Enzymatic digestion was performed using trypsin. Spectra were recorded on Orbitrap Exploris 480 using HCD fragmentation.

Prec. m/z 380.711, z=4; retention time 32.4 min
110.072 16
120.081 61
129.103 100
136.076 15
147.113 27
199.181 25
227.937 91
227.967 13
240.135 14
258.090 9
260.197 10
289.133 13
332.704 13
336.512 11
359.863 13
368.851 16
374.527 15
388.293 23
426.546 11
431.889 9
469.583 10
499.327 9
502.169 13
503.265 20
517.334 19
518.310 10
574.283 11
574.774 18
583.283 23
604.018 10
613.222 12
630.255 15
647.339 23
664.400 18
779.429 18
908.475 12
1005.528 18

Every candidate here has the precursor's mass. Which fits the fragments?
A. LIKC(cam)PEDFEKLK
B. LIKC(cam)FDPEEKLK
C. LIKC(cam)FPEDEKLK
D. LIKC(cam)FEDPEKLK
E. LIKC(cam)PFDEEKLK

A: LIKC(cam)PEDFEKLK.

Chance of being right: 0.99
Peaks accounted for:
mz,ion
147.113,y1
260.197,y2
388.293,y3
517.334,y4
664.400,y5
332.704,y5++
779.429,y6
908.475,y7
1005.528,y8
503.265,y8++
583.283,y9++
431.889,y10+++
469.583,y11+++
129.103,y1-H2O
499.327,y4-H2O
574.283,y9-H2O++
574.774,y9-NH3++
199.181,a2
258.090,C(cam)P internal
289.133,KC(cam) internal
120.081,imm(F)